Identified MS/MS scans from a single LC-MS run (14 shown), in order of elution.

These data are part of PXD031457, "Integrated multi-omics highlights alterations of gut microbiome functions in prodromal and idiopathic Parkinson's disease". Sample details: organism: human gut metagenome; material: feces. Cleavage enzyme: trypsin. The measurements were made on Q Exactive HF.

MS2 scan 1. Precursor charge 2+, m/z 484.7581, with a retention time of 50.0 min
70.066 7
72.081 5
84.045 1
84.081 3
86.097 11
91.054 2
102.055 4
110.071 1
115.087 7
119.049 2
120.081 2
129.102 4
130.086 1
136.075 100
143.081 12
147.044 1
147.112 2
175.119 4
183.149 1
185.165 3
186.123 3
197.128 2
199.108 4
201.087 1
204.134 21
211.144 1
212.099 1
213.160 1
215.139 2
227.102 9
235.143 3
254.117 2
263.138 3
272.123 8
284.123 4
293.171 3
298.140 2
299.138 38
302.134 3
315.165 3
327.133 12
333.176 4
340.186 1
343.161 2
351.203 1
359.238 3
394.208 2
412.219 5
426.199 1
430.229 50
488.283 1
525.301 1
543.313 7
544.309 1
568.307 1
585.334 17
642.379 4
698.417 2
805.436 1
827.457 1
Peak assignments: 147.112 = y1 +K; 204.134 = y2 +G; 333.176 = y3 +E; 430.229 = y4 +P; 543.313 = y5 +I; 642.379 = y6 +V; 805.436 = y7 +Y; 327.133 = b2 +YY; 426.199 = b3 +V; 129.102 = y1-H2O; 130.086 = y1-NH3; 186.123 = y2-H2O; 315.165 = y3-H2O; 412.219 = y4-H2O; 525.301 = y5-H2O; 299.138 = a2; 183.149 = internal-IP-CO; 185.165 = internal-VI-CO; 199.108 = internal-PE-CO; 211.144 = internal-IP; 213.160 = internal-VI; 227.102 = internal-PE; 235.143 = internal-YV-CO; 263.138 = internal-YV; 284.123 = internal-PEG; 340.186 = internal-IPE; 70.066 = imm. P; 72.081 = imm. V; 84.045 = imm. E-H2O; 84.081 = imm. K-NH3; 86.097 = imm. L/I; 102.055 = imm. E; 136.075 = imm. Y
Best hit: YYVIPEGK - 0.99
Modifications: none
Error: +0.2 ppm
Probably co-isolated: AAEIPEAIR (2+, m/z 485.27): 143.081 = b2; 175.119 = y1; 272.123 = b3; 359.238 = y3; 488.283 = y4; 585.334 = y5; 698.417 = y6; 827.457 = y7

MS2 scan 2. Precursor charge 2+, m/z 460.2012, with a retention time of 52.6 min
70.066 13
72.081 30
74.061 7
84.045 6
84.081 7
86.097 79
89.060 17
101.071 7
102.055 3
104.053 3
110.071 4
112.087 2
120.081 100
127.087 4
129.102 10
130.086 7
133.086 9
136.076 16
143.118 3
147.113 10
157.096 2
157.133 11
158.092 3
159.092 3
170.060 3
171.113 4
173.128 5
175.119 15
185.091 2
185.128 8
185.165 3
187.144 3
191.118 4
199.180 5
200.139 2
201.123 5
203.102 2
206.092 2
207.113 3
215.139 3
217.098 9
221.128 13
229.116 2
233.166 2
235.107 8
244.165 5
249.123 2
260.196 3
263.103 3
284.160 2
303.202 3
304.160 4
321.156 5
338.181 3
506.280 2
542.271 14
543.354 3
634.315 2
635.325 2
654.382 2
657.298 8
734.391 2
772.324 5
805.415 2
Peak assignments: 175.119 = y1 +R; 338.181 = y2 +Y; 542.271 = y4 +GF; 657.298 = y5 +D; 772.324 = y6 +D; 263.103 = b2 +FD; 158.092 = y1-NH3; 321.156 = y2-NH3; 235.107 = a2; 112.087 = imm. R-NH3; 120.081 = imm. F; 136.076 = imm. Y
Best hit: FDDGFYR - 0.99
Modifications: none
Error: +0.7 ppm

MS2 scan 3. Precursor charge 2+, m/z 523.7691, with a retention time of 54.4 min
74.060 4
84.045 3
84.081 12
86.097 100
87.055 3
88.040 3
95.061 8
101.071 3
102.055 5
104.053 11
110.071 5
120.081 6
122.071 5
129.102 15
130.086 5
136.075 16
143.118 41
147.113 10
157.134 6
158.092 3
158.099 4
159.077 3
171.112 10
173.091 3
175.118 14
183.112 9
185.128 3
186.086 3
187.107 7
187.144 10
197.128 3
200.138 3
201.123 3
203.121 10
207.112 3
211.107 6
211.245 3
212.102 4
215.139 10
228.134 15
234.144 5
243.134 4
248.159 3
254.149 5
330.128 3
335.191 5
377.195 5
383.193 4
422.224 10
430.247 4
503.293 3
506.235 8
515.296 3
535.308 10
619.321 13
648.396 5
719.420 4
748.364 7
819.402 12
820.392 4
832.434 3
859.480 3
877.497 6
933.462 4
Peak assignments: 175.118 = y1 +R; 377.195 = y3 +AM; 506.235 = y4 +E; 619.321 = y5 +L; 748.364 = y6 +E; 819.402 = y7 +A; 228.134 = b2 +LN; 158.092 = y1-NH3; 211.107 = b2-NH3; 200.138 = a2; 84.045 = imm. E-H2O; 86.097 = imm. L/I; 87.055 = imm. N; 102.055 = imm. E; 104.053 = imm. M
Best hit: LNAELEAMR - 0.99
Modifications: none
Error: +1.0 ppm

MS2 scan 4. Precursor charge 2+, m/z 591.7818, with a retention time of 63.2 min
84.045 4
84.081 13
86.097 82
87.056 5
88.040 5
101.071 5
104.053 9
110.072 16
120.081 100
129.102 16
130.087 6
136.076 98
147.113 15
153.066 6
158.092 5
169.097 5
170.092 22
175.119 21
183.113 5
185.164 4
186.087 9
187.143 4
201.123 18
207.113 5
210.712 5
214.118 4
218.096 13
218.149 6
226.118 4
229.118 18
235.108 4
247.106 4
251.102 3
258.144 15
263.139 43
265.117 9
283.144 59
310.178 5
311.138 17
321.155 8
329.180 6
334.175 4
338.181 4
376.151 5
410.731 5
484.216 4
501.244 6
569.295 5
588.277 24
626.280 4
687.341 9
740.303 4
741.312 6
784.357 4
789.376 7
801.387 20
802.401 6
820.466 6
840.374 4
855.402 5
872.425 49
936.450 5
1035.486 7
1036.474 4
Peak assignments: 175.119 = y1 +R; 338.181 = y2 +Y; 501.244 = y3 +Y; 588.277 = y4 +S; 687.341 = y5 +V; 801.387 = y6 +N; 872.425 = y7 +A; 1035.486 = y8 +Y; 311.138 = b2 +FY; 158.092 = y1-NH3; 321.155 = y2-NH3; 484.216 = y3-NH3; 784.357 = y6-NH3; 855.402 = y7-NH3; 283.144 = a2; 186.087 = internal-AN; 207.113 = internal-YA-CO; 214.118 = internal-NV; 235.108 = internal-YA; 251.102 = internal-SY; 87.056 = imm. N; 120.081 = imm. F; 136.076 = imm. Y
Best hit: FYANVSYYR - 0.99
Modifications: none
Error: -1.3 ppm

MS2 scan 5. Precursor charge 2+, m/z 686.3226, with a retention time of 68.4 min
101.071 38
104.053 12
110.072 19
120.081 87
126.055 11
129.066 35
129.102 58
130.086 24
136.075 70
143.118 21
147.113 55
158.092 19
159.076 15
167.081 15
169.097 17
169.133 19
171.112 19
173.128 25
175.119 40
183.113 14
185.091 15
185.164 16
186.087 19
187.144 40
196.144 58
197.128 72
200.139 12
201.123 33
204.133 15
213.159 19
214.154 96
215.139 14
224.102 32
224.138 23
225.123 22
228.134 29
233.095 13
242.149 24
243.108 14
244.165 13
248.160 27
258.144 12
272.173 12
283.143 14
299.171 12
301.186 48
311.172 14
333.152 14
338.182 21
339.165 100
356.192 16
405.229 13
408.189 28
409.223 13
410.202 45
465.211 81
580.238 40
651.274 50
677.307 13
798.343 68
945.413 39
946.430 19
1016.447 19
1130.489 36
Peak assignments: 147.113 = y1 +K; 248.160 = y2 +T; 408.189 = y3 +C[Carbamidomethyl]; 465.211 = y4 +G; 580.238 = y5 +D; 651.274 = y6 +A; 798.343 = y7 +F; 945.413 = y8 +F; 1016.447 = y9 +A; 1130.489 = y10 +N; 242.149 = b2 +QI; 356.192 = b3 +N; 129.102 = y1-H2O; 130.086 = y1-NH3; 224.138 = b2-H2O; 225.123 = b2-NH3; 338.182 = b3-H2O; 339.165 = b3-NH3; 410.202 = b4-NH3; 101.071 = a1; 214.154 = a2; 158.092 = internal-NA-CO; 186.087 = internal-NA; 200.139 = internal-IN-CO; 228.134 = internal-IN; 299.171 = internal-INA; 333.152 = internal-NAF; 120.081 = imm. F
Best hit: QINAFFADGC[Carbamidomethyl]TK - 0.99
Modifications: carbamidomethylation on C10
Error: +1.3 ppm

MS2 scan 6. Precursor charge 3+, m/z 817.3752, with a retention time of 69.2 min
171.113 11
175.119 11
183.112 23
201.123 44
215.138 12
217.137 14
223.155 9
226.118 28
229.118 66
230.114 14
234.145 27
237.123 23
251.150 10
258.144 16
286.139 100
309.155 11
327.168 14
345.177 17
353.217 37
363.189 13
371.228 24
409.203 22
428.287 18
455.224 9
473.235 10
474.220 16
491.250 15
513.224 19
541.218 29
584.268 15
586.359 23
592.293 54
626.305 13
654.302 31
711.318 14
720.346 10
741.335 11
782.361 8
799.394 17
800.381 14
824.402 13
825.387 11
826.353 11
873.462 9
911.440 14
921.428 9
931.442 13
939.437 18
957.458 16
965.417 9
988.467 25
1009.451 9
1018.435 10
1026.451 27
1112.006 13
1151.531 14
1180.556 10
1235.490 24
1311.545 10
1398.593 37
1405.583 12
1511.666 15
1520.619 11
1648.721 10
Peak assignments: 234.145 = y2 +SK; 363.189 = y3 +E; 491.250 = y4 +Q; 592.293 = y5 +T; 720.346 = y6 +Q; 409.203 = y7++ +P; 931.442 = y8 +N; 988.467 = y9 +G; 1151.531 = y10 +Y; 1311.545 = y11 +C[Carbamidomethyl]; 1398.593 = y12 +S; 1511.666 = y13 +I; 1648.721 = y14 +H; 1026.451 = y18++; 741.335 = y20+++ +GI; 229.118 = b2 +ID; 286.139 = b3 +G; 939.437 = b9; 345.177 = y3-H2O; 473.235 = y4-H2O; 474.220 = y4-NH3; 237.123 = y4-H2O++; 799.394 = y7-H2O; 800.381 = y7-NH3; 654.302 = b7-NH3; 921.428 = b9-H2O; 201.123 = a2; 258.144 = a3; 911.440 = a9; 171.113 = internal-GI; 223.155 = internal-HI-CO; 226.118 = internal-PQ; 230.114 = internal-QT; 251.150 = internal-HI; 309.155 = internal-PQT-H2O; 327.168 = internal-PQT; 455.224 = internal-PQTQ; 584.268 = internal-PQTQE
Best hit: IDGIGSQMHISC[Carbamidomethyl]YGNPQTQESK - 0.99
Modifications: carbamidomethylation on C12
Error: +1.5 ppm

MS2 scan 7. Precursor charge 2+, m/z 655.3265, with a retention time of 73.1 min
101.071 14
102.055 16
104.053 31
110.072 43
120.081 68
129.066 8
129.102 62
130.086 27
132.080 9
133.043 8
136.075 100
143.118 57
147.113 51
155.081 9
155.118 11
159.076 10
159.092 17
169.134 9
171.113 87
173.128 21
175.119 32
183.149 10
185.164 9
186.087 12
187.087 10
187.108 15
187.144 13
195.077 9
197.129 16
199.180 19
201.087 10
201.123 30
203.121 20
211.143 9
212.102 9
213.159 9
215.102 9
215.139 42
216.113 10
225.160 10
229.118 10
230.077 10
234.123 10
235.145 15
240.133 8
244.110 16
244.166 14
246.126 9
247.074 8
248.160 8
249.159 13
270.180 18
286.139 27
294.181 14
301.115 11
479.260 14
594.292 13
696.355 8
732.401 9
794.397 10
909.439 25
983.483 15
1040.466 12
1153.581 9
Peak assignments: 147.113 = y1 +K; 294.181 = y2 +F; 479.260 = y4 +AN; 594.292 = y5 +D; 794.397 = y7 +TV; 909.439 = y8 +D; 1040.466 = y9 +M; 171.113 = b2 +VA; 270.180 = b3 +V; 129.102 = y1-H2O; 130.086 = y1-NH3; 143.118 = a2; 286.139 = internal-VDA; 301.115 = internal-DAN; 104.053 = imm. M; 120.081 = imm. F
Best hit: VAVMDTVDANFK - 0.99
Modifications: none
Error: +0.0 ppm

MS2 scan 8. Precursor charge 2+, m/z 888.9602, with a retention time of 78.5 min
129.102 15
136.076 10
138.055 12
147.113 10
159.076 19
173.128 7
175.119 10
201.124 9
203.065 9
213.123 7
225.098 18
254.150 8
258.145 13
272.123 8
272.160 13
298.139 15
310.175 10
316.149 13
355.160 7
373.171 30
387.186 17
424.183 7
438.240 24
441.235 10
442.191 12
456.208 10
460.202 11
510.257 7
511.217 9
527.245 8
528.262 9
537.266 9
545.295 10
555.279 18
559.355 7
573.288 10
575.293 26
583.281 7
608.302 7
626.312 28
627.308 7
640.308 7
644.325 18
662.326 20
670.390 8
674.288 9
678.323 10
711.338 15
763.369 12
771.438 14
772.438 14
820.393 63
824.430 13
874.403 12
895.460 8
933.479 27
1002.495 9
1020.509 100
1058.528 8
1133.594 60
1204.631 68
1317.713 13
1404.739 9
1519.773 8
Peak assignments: 147.113 = y1 +K; 310.175 = y2 +Y; 575.293 = y5 +HGA; 662.326 = y6 +S; 763.369 = y7 +T; 820.393 = y8 +G; 933.479 = y9 +I; 1020.509 = y10 +S; 1133.594 = y11 +I; 1204.631 = y12 +A; 1317.713 = y13 +L; 1404.739 = y14 +S; 1519.773 = y15 +D; 159.076 = b2 +TG; 258.145 = b3 +V; 373.171 = b4 +D; 460.202 = b5 +S; 573.288 = b6 +L; 644.325 = b7 +A; 129.102 = y1-H2O; 1002.495 = y10-H2O; 355.160 = b4-H2O; 442.191 = b5-H2O; 555.279 = b6-H2O; 626.312 = b7-H2O; 545.295 = a6; 173.128 = internal-SL-CO; 201.124 = internal-SL; 203.065 = internal-DS; 225.098 = internal-SH; 254.150 = internal-SLA-H2O; 272.123 = internal-GVD; 272.160 = internal-SLA; 298.139 = internal-DSL-H2O; 316.149 = internal-DSL; 387.186 = internal-DSLA; 136.076 = imm. Y
Best hit: TGVDSLAISIGTSHGAYK - 0.99
Modifications: none
Error: +0.3 ppm

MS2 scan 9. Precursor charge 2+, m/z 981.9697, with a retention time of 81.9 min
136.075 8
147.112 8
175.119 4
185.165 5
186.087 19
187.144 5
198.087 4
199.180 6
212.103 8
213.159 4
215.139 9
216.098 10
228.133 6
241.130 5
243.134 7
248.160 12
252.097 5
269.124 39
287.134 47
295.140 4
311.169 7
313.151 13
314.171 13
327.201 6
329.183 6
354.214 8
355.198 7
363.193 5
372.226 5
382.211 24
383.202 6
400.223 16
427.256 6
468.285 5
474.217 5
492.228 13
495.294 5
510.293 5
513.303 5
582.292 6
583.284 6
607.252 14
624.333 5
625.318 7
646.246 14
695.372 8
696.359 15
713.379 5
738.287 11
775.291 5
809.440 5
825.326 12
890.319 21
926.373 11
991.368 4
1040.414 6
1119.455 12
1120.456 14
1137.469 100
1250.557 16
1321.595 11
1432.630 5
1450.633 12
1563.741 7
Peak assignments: 147.112 = y1 +K; 248.160 = y2 +T; 492.228 = y4 +ED; 607.252 = y5 +D; 738.287 = y6 +M; 825.326 = y7 +S; 926.373 = y8 +T; 1040.414 = y9 +N; 1137.469 = y10 +P; 1250.557 = y11 +L; 1321.595 = y12 +A; 1450.633 = y13 +E; 186.087 = b2 +AN; 287.134 = b3 +T; 400.223 = b4 +L; 513.303 = b5 +I; 713.379 = b7 +EA; 474.217 = y4-H2O; 1119.455 = y10-H2O; 1120.456 = y10-NH3; 1432.630 = y13-H2O; 269.124 = b3-H2O; 382.211 = b4-H2O; 495.294 = b5-H2O; 624.333 = b6-H2O; 625.318 = b6-NH3; 695.372 = b7-H2O; 696.359 = b7-NH3; 809.440 = b8-NH3; 372.226 = a4; 187.144 = internal-TL-CO; 198.087 = internal-NT-H2O; 212.103 = internal-PN; 215.139 = internal-TL; 216.098 = internal-NT; 243.134 = internal-IE; 295.140 = internal-PNT-H2O; 311.169 = internal-NTL-H2O; 313.151 = internal-PNT; 314.171 = internal-IEA; 329.183 = internal-NTL; 427.256 = internal-LIEA; 646.246 = internal-PNTSMD
Best hit: ANTLIEALPNTSMDEDTK - 0.99
Modifications: none
Error: -0.2 ppm

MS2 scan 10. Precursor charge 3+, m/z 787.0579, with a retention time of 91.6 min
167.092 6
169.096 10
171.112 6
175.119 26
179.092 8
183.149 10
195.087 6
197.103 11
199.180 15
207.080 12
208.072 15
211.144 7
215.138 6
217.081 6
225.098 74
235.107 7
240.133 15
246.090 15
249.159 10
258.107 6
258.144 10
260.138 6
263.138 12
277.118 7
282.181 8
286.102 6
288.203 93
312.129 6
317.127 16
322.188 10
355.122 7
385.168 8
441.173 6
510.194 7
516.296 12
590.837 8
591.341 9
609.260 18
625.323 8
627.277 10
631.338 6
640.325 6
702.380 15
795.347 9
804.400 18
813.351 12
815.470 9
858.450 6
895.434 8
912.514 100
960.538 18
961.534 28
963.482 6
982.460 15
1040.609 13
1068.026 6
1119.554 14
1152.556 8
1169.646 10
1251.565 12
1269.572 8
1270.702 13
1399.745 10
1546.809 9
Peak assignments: 175.119 = y1 +R; 288.203 = y2 +I; 631.338 = y5 +VED; 702.380 = y6 +A; 815.470 = y7 +L; 912.514 = y8 +P; 1040.609 = y9 +K; 1169.646 = y10 +E; 1270.702 = y11 +T; 1399.745 = y12 +E; 1546.809 = y13 +F; 1068.026 = y18++; 225.098 = b2 +SH; 312.129 = b3 +S; 441.173 = b4 +E; 627.277 = b6 +SV; 813.351 = b7 +W; 510.194 = b5-H2O; 609.260 = b6-H2O; 795.347 = b7-H2O; 197.103 = a2; 171.112 = internal-AV; 183.149 = internal-PL-CO; 211.144 = internal-PL; 217.081 = internal-SE; 240.133 = internal-EK-H2O; 258.144 = internal-EK; 277.118 = internal-FE; 282.181 = internal-PLA; 625.323 = internal-PLAVED
Best hit: SHSESVWFETEKPLAVEDIR - 0.99
Modifications: none
Error: +1.1 ppm

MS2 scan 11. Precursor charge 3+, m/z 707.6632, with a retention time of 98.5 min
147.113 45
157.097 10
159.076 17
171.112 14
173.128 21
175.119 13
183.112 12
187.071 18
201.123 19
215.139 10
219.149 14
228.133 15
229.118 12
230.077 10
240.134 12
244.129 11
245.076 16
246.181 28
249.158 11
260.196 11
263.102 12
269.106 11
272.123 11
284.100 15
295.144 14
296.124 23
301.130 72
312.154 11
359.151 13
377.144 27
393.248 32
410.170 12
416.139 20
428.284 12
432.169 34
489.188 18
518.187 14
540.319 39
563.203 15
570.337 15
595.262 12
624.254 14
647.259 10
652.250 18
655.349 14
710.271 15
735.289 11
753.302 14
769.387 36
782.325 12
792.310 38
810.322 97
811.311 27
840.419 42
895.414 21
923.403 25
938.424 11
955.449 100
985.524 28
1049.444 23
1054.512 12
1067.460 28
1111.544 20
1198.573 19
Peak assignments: 147.113 = y1 +K; 246.181 = y2 +V; 393.248 = y3 +F; 540.319 = y4 +F; 655.349 = y5 +D; 769.387 = y6 +N; 840.419 = y7 +A; 955.449 = y8 +D; 1054.512 = y9 +V; 1111.544 = y10 +G; 1198.573 = y11 +S; 301.130 = b2 +YH; 432.169 = b3 +M; 489.188 = b4 +G; 652.250 = b5 +Y; 753.302 = b6 +T; 810.322 = b7 +G; 923.403 = b8 +I; 1067.460 = b10 +SG; 938.424 = y8-NH3; 735.289 = b6-H2O; 792.310 = b7-H2O; 1049.444 = b10-H2O; 782.325 = b15-H2O++; 624.254 = a5; 895.414 = a8; 157.097 = internal-GV; 159.076 = internal-TG; 171.112 = internal-GI; 173.128 = internal-IS-CO; 183.112 = internal-IS-H2O; 187.071 = internal-DA; 201.123 = internal-IS; 230.077 = internal-ND; 244.129 = internal-SGV; 263.102 = internal-DF; 269.106 = internal-HM; 272.123 = internal-GVD; 295.144 = internal-FF; 377.144 = internal-NDF; 410.170 = internal-DFF; 416.139 = internal-DAND
Best hit: YHMGYTGISGVDANDFFVK - 0.99
Modifications: none
Error: +0.2 ppm

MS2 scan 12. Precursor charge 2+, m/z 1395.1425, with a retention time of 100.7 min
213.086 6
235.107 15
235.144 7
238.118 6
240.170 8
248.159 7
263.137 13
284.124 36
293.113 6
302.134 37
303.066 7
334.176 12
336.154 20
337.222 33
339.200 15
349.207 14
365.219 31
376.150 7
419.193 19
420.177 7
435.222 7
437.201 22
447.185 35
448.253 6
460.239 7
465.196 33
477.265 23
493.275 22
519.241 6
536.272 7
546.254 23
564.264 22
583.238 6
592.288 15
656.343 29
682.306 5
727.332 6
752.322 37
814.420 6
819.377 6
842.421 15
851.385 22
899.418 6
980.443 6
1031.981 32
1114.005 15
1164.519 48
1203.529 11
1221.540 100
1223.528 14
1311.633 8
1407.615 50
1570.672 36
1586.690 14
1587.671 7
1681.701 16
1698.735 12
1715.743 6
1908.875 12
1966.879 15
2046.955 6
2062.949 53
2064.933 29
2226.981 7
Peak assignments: 248.159 = y2 +TK; 349.207 = y3 +T; 477.265 = y4 +Q; 592.288 = y5 +D; 752.322 = y6 +C[Carbamidomethyl]; 851.385 = y7 +V; 1164.519 = y10 +PSE; 1221.540 = y11 +G; 1407.615 = y12 +W; 1570.672 = y13 +Y; 1698.735 = y14 +Q; 1908.875 = y16 +PI; 2062.949 = y18 +PG; 1031.981 = y18++; 302.134 = b3 +ETA; 465.196 = b4 +Y; 564.264 = b5 +V; 727.332 = b6 +Y; 460.239 = y4-NH3; 1203.529 = y11-H2O; 1681.701 = y14-NH3; 213.086 = b2-H2O; 284.124 = b3-H2O; 447.185 = b4-H2O; 546.254 = b5-H2O; 437.201 = a4; 536.272 = a5; 235.107 = internal-AY; 235.144 = internal-YV-CO; 263.137 = internal-YV; 334.176 = internal-AYV; 336.154 = internal-TAY; 339.200 = internal-PIQ; 365.219 = internal-PGPI; 435.222 = internal-TAYV; 493.275 = internal-PGPIQ
Best hit: ETAYVYPGPIQYWGPSEVC[Carbamidomethyl]DQTTK - 0.99
Modifications: carbamidomethylation on C19
Error: +0.5 ppm

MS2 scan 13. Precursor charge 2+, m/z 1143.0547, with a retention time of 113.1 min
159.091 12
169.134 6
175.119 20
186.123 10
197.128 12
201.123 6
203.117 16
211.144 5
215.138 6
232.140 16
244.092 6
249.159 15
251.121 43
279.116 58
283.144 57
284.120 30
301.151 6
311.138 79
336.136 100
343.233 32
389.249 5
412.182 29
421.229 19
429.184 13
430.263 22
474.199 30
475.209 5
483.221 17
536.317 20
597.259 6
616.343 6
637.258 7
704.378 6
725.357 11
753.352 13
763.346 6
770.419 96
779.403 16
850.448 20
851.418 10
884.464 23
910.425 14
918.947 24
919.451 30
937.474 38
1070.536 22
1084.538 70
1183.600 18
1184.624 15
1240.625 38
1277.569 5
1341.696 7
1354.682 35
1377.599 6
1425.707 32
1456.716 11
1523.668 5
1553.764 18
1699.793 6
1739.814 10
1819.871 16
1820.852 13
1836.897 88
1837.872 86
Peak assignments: 175.119 = y1 +R; 389.249 = y3 +LT; 536.317 = y4 +F; 779.403 = y6 +NE; 850.448 = y7 +A; 937.474 = y8 +S; 1084.538 = y9 +F; 1183.600 = y10 +V; 1240.625 = y11 +G; 1354.682 = y12 +N; 1425.707 = y13 +A; 1553.764 = y14 +Q; 1739.814 = y16 +GE; 1836.897 = y17 +P; 918.947 = y17++; 279.116 = b2 +FM; 336.136 = b3 +G; 919.451 = y8-H2O; 1819.871 = y17-NH3; 910.425 = y17-NH3++; 251.121 = a2; 197.128 = internal-LT-H2O; 211.144 = internal-IP; 215.138 = internal-LT; 244.092 = internal-NE; 284.120 = internal-PGE; 412.182 = internal-PGEQ; 483.221 = internal-PGEQA; 597.259 = internal-PGEQAN
Best hit: FMGIPGEQANGVFSANEFLTR - 0.99
Modifications: none
Error: +0.1 ppm

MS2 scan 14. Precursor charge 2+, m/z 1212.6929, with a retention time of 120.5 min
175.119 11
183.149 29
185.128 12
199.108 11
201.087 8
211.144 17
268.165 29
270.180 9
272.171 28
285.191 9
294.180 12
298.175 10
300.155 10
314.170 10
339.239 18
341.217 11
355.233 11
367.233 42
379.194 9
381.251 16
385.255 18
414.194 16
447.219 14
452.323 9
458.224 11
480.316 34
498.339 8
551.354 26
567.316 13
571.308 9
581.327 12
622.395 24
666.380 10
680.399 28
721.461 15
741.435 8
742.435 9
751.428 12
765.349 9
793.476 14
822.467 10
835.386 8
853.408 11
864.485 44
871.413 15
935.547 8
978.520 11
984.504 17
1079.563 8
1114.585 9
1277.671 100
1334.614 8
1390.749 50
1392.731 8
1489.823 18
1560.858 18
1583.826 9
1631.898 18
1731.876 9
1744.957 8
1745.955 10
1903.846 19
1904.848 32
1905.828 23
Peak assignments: 294.180 = y2 +FK; 666.380 = y6; 864.485 = y8 +PT; 978.520 = y9 +N; 1079.563 = y10 +T; 1277.671 = y12 +PT; 1390.749 = y13 +I; 1489.823 = y14 +V; 1560.858 = y15 +A; 1631.898 = y16 +A; 1744.957 = y17 +I; 185.128 = b2 +IA; 314.170 = b3 +E; 581.327 = b6 +PLG; 680.399 = b7 +V; 793.476 = b8 +I; 935.547 = b10 +AA; 268.165 = internal-PLG; 270.180 = internal-LGV; 300.155 = internal-PTT; 341.217 = internal-GVIA; 355.233 = internal-VIAA; 367.233 = internal-PLGV; 381.251 = internal-AVIP; 414.194 = internal-PTTN; 458.224 = internal-PTSTA; 480.316 = internal-PLGVI; 551.354 = internal-PLGVIA; 571.308 = internal-PTSTAI; 1745.955 = y17 iso1
Best hit: IAEPLGVIAAVIPTTNPTSTAIFK - 0.99
Modifications: none
Error: +1.5 ppm